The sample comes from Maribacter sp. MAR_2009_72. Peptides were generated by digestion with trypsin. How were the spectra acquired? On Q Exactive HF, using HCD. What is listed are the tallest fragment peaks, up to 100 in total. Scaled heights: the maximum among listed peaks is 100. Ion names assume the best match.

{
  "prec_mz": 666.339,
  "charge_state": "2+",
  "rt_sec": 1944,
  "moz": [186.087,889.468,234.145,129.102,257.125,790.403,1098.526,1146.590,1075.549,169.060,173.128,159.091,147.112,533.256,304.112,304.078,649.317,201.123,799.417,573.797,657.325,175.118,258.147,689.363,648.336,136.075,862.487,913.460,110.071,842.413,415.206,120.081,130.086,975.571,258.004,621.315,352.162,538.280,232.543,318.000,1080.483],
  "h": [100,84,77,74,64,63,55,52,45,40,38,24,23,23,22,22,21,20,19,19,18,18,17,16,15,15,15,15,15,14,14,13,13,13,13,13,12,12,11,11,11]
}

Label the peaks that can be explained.
147.112 y1+, 234.145 y2+, 533.256 y5+, 689.363 y6+, 790.403 y7+, 889.468 y8+, 1075.549 y9+, 538.280 y9++, 1146.590 y10+, 573.797 y10++, 186.087 b2+, 257.125 b3+, 799.417 b7+, 1098.526 b10+, 129.102 y1-H2O+, 130.086 y1-NH3+, 169.060 b2-NH3+, 657.325 parent-H2O++, 173.128 int VT-CO, 201.123 int VT, 159.091 Imm-W

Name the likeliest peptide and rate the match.
GQAWVTRPSDSK
Conf.: 99%
Other possibilities: nothing close

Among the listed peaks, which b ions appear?
b2, b3, b7 and b10.